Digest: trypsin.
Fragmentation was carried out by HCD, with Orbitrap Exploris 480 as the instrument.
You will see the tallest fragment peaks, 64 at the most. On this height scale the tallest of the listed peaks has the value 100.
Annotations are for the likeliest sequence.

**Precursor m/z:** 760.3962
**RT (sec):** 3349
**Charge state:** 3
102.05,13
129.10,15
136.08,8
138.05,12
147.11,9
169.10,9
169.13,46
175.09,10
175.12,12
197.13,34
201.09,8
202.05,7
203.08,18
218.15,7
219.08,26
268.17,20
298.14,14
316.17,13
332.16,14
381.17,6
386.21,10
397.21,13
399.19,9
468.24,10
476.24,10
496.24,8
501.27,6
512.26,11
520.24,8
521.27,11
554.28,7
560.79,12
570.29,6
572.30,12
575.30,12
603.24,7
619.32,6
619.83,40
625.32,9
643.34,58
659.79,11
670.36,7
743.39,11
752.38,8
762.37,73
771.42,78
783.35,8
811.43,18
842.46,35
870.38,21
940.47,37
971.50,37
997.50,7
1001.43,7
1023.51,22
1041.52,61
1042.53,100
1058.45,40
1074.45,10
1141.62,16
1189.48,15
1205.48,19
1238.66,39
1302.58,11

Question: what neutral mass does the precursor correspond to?
(m/z − 1.00728) × 3 = 2278.167 Da.

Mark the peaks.
147.11  y1
218.15  y2
476.24  y4
575.30  y5
771.42  y7
386.21  y7^2
842.46  y8
971.50  y9
1042.53  y10
1238.66  y12
619.83  y12^2
670.36  y13^2
572.30  b6
643.34  b7
811.43  b9
940.47  b10
1041.52  b11
521.27  b11^2
619.32  b13^2
129.10  y1-18
397.21  b9-18^2
1023.51  b11-18
512.26  b11-18^2
560.79  b12-18^2
169.10  internal AP
169.13  internal PV-28
197.13  internal PV
201.09  internal EA
268.17  internal PVA
298.14  internal PAE
399.19  internal PAET
468.24  internal PVAEA
554.28  internal PVVEE
625.32  internal PVVEEA
102.05  E immonium

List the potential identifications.
KATEAAAPAETPVAEAPVVEEAK (prob. 0.99)
Apparently also in the isolation window: AM[+15.9949]IMGMSSEAGYEK (2+, m/z 760.82): b2 219.08, b3 332.16, y4 496.24, y7 783.35, y8 870.38, y9 1001.43, y10 1058.45, y11 1189.48, y12 1302.58